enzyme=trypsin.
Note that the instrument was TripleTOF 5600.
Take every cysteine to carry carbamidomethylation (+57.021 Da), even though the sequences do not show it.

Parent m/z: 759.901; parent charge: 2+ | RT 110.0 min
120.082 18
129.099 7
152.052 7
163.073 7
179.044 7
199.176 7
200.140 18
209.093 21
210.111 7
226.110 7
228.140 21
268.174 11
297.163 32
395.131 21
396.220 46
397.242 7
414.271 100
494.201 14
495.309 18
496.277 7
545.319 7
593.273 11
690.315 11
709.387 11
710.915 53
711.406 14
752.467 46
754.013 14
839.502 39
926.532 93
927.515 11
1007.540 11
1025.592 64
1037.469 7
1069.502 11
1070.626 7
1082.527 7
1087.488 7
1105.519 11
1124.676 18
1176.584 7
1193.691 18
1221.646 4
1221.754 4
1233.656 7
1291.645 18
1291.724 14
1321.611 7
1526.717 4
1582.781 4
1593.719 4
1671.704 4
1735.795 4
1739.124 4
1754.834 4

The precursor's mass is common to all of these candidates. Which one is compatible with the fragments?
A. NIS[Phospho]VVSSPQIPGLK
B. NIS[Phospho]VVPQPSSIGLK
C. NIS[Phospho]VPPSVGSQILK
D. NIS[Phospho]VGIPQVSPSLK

Answer: A (NIS[Phospho]VVSSPQIPGLK). The matched b and y ions number 12 for A, 9 for B, 6 for C and 6 for D.

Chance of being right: 0.99
Interpreted peaks:
y4	414.271
y7	752.467
y8	839.502
y9	926.532
y10	1025.592
y11	1124.676
y12	1291.645
b2	228.140
b3	395.131
b4	494.201
b5	593.273
b10	1105.519
y1-H2O	129.099
y4-NH3	397.242
y12-H3PO4	1193.691
b3-H3PO4	297.163
b4-H3PO4	396.220
b5-H3PO4	495.309
b10-H3PO4	1007.540
b10-H2O	1087.488
a2	200.140
parent-H3PO4++	710.915
parent-H3PO4++ isotope	711.406